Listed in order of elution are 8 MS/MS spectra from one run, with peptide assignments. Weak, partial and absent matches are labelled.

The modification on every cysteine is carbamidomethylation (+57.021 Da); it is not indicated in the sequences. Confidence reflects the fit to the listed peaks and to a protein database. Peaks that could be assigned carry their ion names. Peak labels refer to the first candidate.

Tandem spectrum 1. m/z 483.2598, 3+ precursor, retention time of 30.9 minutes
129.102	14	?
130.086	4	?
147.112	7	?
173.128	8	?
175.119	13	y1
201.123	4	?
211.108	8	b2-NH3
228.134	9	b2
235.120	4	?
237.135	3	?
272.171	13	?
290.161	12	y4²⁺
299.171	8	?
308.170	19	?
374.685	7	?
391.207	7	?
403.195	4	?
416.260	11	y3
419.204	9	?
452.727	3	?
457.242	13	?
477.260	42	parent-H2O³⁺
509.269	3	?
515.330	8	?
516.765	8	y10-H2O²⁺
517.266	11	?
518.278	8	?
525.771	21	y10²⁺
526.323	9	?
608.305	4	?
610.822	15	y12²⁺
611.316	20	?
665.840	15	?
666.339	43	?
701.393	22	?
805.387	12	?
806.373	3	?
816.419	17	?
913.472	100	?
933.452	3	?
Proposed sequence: INLGGSQAAGYLQR
Estimated confidence: 0.75

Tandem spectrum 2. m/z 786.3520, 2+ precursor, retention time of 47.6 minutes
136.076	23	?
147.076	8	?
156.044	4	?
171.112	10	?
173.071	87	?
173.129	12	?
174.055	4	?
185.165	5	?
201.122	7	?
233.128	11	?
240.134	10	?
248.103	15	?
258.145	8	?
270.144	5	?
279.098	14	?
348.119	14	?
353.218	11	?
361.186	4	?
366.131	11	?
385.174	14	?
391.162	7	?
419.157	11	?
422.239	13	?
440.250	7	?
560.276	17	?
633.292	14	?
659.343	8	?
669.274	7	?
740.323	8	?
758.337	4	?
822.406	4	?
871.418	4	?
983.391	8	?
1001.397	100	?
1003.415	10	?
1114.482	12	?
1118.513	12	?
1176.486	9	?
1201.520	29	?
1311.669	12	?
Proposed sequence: unidentified

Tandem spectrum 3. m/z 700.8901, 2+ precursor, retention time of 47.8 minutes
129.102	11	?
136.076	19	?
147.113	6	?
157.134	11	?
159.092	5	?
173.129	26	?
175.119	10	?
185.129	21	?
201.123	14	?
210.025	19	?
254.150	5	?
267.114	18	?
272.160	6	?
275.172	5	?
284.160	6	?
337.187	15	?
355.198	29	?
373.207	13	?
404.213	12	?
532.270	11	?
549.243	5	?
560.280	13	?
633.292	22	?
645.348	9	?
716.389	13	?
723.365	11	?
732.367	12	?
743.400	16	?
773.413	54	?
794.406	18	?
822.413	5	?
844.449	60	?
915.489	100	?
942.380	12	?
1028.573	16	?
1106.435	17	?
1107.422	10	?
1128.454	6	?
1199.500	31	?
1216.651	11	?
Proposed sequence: no peptide assigned

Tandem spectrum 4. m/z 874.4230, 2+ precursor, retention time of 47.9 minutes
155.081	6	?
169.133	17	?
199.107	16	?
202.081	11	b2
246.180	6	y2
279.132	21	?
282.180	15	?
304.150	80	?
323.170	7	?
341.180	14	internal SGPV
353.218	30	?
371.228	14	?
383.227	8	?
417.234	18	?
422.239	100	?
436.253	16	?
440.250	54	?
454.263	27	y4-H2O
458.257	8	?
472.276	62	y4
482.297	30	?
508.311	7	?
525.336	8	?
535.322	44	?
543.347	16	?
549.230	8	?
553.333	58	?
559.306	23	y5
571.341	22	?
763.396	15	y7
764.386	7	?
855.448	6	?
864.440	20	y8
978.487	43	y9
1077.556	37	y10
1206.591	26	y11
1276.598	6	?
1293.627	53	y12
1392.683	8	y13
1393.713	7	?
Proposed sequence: NSGPVSEVNTGFSPEVK
Estimated confidence: 0.90

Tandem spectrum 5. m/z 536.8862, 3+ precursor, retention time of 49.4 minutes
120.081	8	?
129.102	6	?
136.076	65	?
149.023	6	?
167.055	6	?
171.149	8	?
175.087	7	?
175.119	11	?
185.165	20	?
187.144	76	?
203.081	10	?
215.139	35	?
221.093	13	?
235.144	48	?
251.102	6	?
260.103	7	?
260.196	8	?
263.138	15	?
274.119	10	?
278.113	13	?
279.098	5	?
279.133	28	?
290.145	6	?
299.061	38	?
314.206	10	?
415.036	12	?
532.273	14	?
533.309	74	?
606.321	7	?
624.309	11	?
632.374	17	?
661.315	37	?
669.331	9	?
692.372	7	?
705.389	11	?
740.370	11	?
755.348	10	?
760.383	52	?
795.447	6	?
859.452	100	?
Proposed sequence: no peptide assigned
Some peaks fit a peptide that may have been co-isolated: TIVVELEDR (2+, m/z 537.29): y1 = 175.119; b2 = 215.139; y2 = 290.145; b3 = 314.206; y4 = 532.273; y5 = 661.315; y6 = 760.383; y7 = 859.452

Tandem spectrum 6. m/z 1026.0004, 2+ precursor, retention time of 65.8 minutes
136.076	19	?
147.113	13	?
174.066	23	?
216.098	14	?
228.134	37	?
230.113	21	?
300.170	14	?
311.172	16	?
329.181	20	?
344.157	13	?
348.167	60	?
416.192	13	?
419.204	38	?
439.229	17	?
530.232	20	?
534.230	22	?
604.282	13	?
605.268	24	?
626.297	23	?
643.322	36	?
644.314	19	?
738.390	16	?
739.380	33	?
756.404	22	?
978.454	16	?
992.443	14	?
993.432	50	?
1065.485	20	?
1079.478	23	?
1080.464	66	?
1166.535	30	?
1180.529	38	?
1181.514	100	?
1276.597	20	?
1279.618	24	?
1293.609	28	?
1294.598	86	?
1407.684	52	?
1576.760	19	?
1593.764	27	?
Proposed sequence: none found

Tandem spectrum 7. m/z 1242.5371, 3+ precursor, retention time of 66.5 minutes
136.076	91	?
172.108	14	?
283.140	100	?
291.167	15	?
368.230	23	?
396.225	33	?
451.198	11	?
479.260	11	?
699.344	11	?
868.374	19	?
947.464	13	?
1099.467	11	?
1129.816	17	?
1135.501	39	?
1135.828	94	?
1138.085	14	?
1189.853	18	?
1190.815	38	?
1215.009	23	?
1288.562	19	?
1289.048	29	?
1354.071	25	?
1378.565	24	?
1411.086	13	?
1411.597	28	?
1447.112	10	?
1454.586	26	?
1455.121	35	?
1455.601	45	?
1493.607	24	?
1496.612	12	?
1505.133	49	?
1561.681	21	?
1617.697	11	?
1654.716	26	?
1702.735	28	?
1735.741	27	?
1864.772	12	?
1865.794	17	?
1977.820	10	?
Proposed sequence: not identified

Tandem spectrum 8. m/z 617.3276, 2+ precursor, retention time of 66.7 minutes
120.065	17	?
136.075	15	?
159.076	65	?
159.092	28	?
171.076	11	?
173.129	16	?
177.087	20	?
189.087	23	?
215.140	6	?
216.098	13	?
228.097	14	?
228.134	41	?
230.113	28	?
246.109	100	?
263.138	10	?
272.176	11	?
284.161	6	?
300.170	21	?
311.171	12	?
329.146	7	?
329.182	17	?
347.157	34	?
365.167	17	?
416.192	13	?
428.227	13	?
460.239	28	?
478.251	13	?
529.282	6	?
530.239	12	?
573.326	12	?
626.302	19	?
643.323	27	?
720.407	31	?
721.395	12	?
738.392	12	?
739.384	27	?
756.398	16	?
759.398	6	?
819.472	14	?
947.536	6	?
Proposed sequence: not identified

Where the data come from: The sample was obtained from Mus musculus. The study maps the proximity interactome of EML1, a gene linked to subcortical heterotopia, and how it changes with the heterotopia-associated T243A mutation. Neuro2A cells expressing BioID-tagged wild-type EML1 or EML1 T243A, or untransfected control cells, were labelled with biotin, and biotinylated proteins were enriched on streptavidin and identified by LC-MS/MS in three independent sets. Proteins were digested with trypsin. Mass spectrometer: Q Exactive. Fragmentation method: HCD.